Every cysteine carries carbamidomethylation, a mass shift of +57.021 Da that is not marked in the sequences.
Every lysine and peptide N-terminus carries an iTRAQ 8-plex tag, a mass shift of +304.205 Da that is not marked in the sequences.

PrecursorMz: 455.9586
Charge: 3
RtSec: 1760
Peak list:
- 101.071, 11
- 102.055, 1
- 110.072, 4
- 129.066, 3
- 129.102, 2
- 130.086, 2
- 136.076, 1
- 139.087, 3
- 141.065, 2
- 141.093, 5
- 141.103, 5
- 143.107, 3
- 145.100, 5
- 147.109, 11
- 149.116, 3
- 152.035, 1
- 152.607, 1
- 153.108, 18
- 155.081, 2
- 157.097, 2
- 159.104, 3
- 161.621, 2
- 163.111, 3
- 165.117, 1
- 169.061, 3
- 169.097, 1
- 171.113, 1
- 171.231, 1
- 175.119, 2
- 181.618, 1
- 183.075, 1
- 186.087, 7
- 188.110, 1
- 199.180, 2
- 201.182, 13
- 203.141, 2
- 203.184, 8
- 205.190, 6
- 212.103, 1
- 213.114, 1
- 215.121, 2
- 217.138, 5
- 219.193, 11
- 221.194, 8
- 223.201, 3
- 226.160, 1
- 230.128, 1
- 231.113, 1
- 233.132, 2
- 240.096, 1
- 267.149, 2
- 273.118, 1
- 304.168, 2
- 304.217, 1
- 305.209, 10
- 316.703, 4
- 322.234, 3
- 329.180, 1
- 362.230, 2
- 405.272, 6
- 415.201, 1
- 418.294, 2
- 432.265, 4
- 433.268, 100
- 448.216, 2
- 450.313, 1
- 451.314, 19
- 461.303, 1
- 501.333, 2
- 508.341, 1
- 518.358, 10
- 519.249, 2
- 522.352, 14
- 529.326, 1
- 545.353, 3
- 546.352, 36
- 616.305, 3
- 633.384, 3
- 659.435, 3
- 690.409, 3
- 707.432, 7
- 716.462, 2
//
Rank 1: QIIGQAK, probability 0.98
PTMs: only the fixed ones; Precursor error: -4.5 ppm; Share of listed intensity explained: 54%; Cleavages seen: 6 of 6; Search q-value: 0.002
Identified fragments:
- 451.31: y1
- 226.16: y1^2+
- 522.35: y2
- 707.43: y4
- 433.27: b1
- 546.35: b2
- 659.44: b3
- 716.46: b4
- 633.38: y3-NH3
- 690.41: y4-NH3
- 529.33: b2-NH3
- 405.27: a1
- 518.36: a2
- 171.11: int(IG)
- 186.09: int(GQ)
- 101.07: imm Q
- 305.21: tag ion

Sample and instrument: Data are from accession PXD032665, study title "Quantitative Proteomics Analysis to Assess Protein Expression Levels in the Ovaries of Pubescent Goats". Sampled organism(s): Capra hircus. Sample conditions: strain: Anhui white goat; material: ovary; itraq mix: prepubertal and pubertal ovaries. Proteins were digested with trypsin. Data acquired on Q Exactive HF.